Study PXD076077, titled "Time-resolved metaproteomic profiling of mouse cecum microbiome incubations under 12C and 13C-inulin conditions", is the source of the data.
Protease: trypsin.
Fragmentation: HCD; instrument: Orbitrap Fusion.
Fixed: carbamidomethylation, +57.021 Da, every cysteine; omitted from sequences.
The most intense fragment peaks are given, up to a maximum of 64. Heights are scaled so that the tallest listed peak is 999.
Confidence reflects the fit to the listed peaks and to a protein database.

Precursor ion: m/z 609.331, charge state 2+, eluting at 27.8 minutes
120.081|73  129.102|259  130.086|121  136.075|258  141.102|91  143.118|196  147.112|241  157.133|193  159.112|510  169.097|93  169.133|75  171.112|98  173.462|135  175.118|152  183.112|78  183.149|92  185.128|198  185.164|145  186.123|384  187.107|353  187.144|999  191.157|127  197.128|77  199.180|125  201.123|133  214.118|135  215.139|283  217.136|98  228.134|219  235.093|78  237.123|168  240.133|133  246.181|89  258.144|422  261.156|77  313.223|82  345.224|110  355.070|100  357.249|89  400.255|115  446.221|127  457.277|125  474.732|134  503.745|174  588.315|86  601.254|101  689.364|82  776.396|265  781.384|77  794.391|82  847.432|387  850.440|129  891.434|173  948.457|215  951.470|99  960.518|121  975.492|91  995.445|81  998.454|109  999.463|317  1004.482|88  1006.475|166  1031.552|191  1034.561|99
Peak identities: 129.102: y(1)-H2O, 130.086: y(1)-NH3, 147.112: y(1), 159.112: a(2), 169.097: b(2)-H2O, 187.107: b(2), 240.133: b(3)-H2O, 246.181: y(2), 258.144: b(3), 400.255: y(4), 457.277: y(5), 588.315: y(6), 689.364: y(7), 776.396: y(8), 847.432: y(9), 960.518: y(10), 1031.552: y(11)
Possible identities:
1) SVAIASTMGPGVK 0.99
Modifications: none
Share of listed intensity explained: 33%
Bonds covered: 10 of 12
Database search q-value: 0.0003
Stretches of unproven order: S1-V2, P10-G11